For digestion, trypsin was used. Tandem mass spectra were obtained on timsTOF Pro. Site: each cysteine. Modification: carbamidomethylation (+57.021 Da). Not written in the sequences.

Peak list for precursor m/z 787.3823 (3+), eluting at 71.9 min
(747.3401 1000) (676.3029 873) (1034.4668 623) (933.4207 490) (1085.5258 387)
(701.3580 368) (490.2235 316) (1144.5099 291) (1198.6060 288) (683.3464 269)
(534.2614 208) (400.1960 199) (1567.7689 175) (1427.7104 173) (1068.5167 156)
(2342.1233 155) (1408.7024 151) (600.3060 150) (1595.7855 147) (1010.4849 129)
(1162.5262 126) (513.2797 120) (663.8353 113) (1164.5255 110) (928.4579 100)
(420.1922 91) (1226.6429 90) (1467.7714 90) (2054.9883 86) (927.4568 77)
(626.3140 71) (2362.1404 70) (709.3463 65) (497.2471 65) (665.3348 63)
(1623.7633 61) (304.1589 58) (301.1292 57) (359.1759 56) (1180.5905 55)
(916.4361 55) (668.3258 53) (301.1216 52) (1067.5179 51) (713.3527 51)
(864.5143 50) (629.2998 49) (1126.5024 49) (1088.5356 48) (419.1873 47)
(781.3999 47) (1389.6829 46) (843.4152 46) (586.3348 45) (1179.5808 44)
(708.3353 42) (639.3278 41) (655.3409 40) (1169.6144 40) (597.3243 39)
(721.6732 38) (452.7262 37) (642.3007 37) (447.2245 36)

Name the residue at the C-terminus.
Arginine (R).

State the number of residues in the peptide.
A total of 20 residues.

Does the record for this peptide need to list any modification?
No, none.

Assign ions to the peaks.
m/z 301.1292: b2+
m/z 304.1589: y2+
m/z 400.1960: b3+
m/z 419.1873: y3+
m/z 490.2235: y4+
m/z 513.2797: b4+
m/z 534.2614: b10-H2O++
m/z 626.3140: internal PETGLQ
m/z 629.2998: y10-H2O++
m/z 663.8353: b12++
m/z 676.3029: y5+
m/z 683.3464: b6-H2O+
m/z 701.3580: b6+
m/z 708.3353: y12-H2O++
m/z 747.3401: y6+
m/z 927.4568: b8+
m/z 933.4207: y7+
m/z 1010.4849: b9-H2O+
m/z 1034.4668: y8+
m/z 1067.5179: b10-H2O+
m/z 1085.5258: b10+
m/z 1144.5099: y9-H2O+
m/z 1162.5262: y9+
m/z 1180.5905: b11-H2O+
m/z 1198.6060: b11+
m/z 1427.7104: b13+
m/z 1595.7855: b14-H2O+

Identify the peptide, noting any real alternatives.
1) YHVITSPETGLQTWAWADER (0.99)